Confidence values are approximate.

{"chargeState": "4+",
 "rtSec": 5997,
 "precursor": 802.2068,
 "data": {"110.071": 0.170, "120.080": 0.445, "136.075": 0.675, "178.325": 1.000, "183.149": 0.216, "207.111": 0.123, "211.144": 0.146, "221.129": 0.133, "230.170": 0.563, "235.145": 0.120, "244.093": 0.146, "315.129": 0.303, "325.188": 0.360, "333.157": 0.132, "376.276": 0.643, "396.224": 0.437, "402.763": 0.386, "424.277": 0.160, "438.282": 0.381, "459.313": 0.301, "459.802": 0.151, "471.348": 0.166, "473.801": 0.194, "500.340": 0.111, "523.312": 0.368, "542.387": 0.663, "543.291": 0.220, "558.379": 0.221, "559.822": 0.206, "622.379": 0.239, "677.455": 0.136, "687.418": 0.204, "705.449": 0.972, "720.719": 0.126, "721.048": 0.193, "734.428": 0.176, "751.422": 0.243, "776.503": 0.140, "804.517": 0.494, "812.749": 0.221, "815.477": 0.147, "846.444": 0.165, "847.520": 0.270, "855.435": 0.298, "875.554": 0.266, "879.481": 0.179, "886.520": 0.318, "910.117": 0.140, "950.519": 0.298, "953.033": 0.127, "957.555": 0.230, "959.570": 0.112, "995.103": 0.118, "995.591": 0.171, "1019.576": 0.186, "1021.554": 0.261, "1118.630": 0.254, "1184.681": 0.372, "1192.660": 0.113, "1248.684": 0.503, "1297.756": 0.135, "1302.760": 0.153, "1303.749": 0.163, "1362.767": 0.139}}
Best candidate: K[TMT6plex]LAYVAAGDLAPINAFIGGLAAQEVM[Oxidation]K[TMT6plex] [0.99]
PTMs: a TMT 6/10/11-plex tag on K1, oxidation on M26 and a TMT 6/10/11-plex tag on K27; Formula: C141[13C]8H243N33[15N]2O40S; Explained intensity: 70%; Backbone bonds with an ion: 16 of 26; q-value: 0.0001; Measured neutral mass: 3204.798 Da
Annotated peaks: {"Imm-F": 120.080, "Imm-Y": 136.075, "internal PI-CO": 183.149, "internal PI": 211.144, "intact tag": 230.170, "internal AGD": 244.093, "internal AAGD": 315.129, "internal PIN": 325.188, "internal NAF": 333.157, "y1+": 376.276, "internal APIN": 396.224, "b5++": 402.763, "b6++": 438.282, "y2-CH4SO+": 459.313, "b2+": 471.348, "b7++": 473.801, "y2+": 523.312, "b3+": 542.387, "internal PINAF": 543.291, "y3-CH4SO+": 558.379, "b9++": 559.822, "y3+": 622.379, "a4+": 677.455, "b4+": 705.449, "y4+": 751.422, "b5+": 804.517, "y5-CH4SO+": 815.477, "b6+": 875.554, "y5+": 879.481, "y6-CH4SO+": 886.520, "y6+": 950.519, "y7-CH4SO+": 957.555, "y7+": 1021.554, "b9+": 1118.630, "y10-CH4SO+": 1184.681, "y10+": 1248.684, "b11+": 1302.760}

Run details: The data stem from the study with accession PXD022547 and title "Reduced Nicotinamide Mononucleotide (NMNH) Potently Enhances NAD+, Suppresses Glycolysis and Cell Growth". Sampled organism(s): Homo sapiens. Sample details: material: cultured cells. The proteins underwent trypsin digestion. The fragmentation method was HCD, and the measurements were made on Orbitrap Fusion Lumos.